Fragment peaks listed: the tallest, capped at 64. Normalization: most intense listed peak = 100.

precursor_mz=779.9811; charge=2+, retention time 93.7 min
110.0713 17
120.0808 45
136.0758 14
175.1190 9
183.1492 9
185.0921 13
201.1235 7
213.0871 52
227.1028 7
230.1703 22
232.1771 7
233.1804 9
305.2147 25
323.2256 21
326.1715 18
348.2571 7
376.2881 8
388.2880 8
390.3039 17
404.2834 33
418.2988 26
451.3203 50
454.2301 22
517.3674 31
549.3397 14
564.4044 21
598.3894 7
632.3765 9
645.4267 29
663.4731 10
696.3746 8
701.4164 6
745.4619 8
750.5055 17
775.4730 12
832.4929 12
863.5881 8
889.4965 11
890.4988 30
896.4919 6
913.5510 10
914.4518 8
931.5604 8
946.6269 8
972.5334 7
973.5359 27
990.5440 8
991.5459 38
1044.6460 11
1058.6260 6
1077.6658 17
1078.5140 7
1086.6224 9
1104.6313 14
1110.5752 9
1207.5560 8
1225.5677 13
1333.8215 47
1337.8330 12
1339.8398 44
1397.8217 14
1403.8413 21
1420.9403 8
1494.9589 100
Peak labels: y1 at 451.3203 | y2 at 564.4044 | y3 at 663.4731 | y4 at 750.5055 | y5 at 863.5881 | b1 at 418.2988 | b2 at 549.3397 | b3 at 696.3746 | b5 at 896.4919 | y6-CH4SO at 946.6269 | y7-CH4SO at 1077.6658 | b3-CH4SO at 632.3765 | b4-CH4SO at 745.4619 | b5-CH4SO at 832.4929 | b6-CH4SO at 931.5604 | b7-CH4SO at 1044.6460 | a1 at 390.3039 | cleaved tag at 305.2147
Possible sequences:
- (tmtpro)-IMM(ox)LSVLK(tmtpro)	high, 98%
Mods: a TMTpro tag on the N-terminus, oxidation on M3 and a TMTpro tag on K8
Elemental formula: C58[13C]14H129N11[15N]4O17S2
Mass error: -0.4 ppm
Intensity explained: 24%
Cleavages seen: 7 of 7
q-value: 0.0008
Precursor neutral mass: 1557.948 Da

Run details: Sample source (organism): Rattus norvegicus. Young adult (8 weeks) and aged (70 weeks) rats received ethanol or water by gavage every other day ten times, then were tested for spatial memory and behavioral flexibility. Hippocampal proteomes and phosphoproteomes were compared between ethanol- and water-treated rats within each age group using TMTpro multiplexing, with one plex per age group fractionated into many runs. Sample conditions: material: hippocampus; time: young adult (8 weeks old at start); tmt mix: ethanol gavage and water gavage rats; fraction: 1. Cleaved with trypsin. Spectra were acquired on Q Exactive HF.